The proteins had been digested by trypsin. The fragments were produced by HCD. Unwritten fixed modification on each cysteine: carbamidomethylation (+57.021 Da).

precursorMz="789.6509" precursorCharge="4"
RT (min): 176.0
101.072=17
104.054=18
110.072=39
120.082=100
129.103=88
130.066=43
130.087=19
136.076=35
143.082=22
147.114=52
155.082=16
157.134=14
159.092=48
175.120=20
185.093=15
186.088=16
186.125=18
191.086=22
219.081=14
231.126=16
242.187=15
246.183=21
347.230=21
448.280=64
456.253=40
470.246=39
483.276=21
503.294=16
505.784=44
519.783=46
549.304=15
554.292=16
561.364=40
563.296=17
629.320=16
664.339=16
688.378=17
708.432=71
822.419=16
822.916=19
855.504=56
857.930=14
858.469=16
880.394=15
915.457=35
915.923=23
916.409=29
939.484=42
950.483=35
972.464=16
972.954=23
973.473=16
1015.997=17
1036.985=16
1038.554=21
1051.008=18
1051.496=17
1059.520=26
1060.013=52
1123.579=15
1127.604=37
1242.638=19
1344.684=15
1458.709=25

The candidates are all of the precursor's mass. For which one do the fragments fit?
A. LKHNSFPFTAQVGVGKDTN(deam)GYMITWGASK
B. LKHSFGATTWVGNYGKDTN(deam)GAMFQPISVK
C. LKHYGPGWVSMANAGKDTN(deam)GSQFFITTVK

C, that is, LKHYGPGWVSMANAGKDTN(deam)GSQFFITTVK.

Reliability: 98%
Ions assigned: y1 147.114, y2 246.183, y3 347.230, y4 448.280, y5 561.364, y6 708.432, y7 855.504, y10 1127.604, y11 1242.638, y13 1458.709, y15 2+ 822.419, y16 2+ 857.930, y18 2+ 950.483, y19 2+ 1015.997, y20 2+ 1059.520, b2 242.187, b8 939.484, b8 2+ 470.246, b9 1038.554, b9 2+ 519.783, b10 2+ 563.296, b12 2+ 664.339, y1-H2O 129.103, y1-NH3 130.087, y8-H2O 2+ 483.276, y20-NH3 2+ 1051.008, b10-H2O 2+ 554.292, internal-GP 155.082, internal-AN 186.088, internal-GK 186.125, internal-SM-CO 191.086, internal-SM 219.081, immonium Q 101.072, immonium M 104.054, immonium H 110.072, immonium F 120.082, immonium Y 136.076, immonium W 159.092, y15 2+ isotope 822.916, y20 2+ isotope 1060.013